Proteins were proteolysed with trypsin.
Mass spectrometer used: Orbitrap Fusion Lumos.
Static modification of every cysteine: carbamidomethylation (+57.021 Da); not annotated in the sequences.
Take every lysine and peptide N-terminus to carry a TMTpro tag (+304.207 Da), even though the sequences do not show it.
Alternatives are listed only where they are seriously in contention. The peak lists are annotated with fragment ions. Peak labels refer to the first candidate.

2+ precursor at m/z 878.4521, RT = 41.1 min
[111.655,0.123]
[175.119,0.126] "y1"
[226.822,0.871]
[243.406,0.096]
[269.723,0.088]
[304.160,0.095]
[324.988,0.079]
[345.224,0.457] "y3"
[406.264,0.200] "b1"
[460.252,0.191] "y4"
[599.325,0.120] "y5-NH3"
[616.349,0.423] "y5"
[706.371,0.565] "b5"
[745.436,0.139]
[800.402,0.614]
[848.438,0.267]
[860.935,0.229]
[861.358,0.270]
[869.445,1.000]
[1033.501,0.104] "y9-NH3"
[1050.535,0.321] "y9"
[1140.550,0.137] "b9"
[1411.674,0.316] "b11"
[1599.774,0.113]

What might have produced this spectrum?
TAGGDYVGDRDLGR
Probability: 0.99

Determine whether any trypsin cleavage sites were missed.
missed=1; after R10.

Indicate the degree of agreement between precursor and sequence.
Theoretical m/z 878.4509; mass error +1.4 ppm.